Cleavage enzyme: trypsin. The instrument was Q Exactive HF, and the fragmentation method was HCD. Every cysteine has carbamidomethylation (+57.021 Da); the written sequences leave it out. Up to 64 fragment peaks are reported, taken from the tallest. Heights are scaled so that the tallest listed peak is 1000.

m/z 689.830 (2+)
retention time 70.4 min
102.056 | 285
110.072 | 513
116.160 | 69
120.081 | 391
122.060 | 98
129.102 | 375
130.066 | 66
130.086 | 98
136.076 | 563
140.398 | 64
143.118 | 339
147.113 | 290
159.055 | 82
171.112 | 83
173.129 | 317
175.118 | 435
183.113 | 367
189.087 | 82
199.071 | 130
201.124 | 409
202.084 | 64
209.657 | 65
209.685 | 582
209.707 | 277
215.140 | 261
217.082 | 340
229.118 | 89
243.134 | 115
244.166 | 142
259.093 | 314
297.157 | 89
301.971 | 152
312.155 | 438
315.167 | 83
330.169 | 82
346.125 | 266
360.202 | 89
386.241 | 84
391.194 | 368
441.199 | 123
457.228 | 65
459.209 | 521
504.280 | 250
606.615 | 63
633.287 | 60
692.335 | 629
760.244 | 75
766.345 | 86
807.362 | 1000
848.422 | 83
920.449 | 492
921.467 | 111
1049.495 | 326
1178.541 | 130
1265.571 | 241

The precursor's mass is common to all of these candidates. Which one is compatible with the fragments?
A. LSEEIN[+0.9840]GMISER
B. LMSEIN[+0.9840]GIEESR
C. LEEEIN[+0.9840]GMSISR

Answer: A (LSEEIN[+0.9840]GMISER). Looking at matched b and y ions, we get 13 for A, 4 for B and 4 for C.

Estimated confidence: 99%
Peak labels:
102.056,imm. E
173.129,a_2
175.118,y_1
183.113,b_2-H2O
189.087,internal SE-CO
199.071,internal SE-H2O
201.124,b_2
215.140,internal EI-CO
217.082,internal SE
229.118,internal IN[+0.9840]
243.134,internal EI
259.093,internal EE
312.155,b_3-H2O
330.169,b_3
346.125,internal SEE
391.194,y_3
441.199,b_4-H2O
459.209,b_4
504.280,y_4
633.287,y_11++
692.335,y_6
807.362,y_7
920.449,y_8
1049.495,y_9
1178.541,y_10
1265.571,y_11